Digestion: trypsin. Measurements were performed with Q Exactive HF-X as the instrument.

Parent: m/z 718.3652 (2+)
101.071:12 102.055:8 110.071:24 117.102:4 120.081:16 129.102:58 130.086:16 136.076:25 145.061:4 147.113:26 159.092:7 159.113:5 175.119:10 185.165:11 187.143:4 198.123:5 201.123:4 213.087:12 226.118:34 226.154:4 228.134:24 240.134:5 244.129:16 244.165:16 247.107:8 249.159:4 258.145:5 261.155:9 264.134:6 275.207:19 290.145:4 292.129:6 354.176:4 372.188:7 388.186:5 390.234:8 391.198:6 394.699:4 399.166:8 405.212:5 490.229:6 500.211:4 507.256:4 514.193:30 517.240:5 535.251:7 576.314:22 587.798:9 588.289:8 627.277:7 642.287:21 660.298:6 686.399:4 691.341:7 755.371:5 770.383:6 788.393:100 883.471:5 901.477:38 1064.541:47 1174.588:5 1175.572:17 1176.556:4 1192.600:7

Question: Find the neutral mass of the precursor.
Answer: Taking the proton mass 1.00728 off the m/z and then multiplying by 2 gives 1434.716 Da.

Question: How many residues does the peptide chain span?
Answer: Peptide length = 12 residues.

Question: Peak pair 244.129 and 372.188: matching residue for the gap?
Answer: Measured gap 128.059 versus residue mass 128.059: a match to glutamine (Q).

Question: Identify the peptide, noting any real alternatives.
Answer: GSVQYLPDWDKK - confident

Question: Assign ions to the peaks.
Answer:
mz,ion
147.113,y1
275.207,y2
390.234,y3
576.314,y4
691.341,y5
788.393,y6
394.699,y6++
901.477,y7
1064.541,y8
1192.600,y9
145.061,b2
244.129,b3
372.188,b4
535.251,b5
129.102,y1-H2O
130.086,y1-NH3
770.383,y6-H2O
883.471,y7-H2O
1174.588,y9-H2O
1175.572,y9-NH3
587.798,y9-H2O++
588.289,y9-NH3++
226.118,b3-H2O
354.176,b4-H2O
517.240,b5-H2O
507.256,a5
213.087,int(PD)
228.134,int(VQ)
264.134,int(QY-CO)
292.129,int(QY)
391.198,int(VQY)
399.166,int(PDW)
405.212,int(QYL)
514.193,int(PDWD)
642.287,int(PDWDK)
101.071,imm(Q)
136.076,imm(Y)
159.092,imm(W)

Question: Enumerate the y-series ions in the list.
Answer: y1, y2, y3, y4, y5, y6, y7, y8 and y9.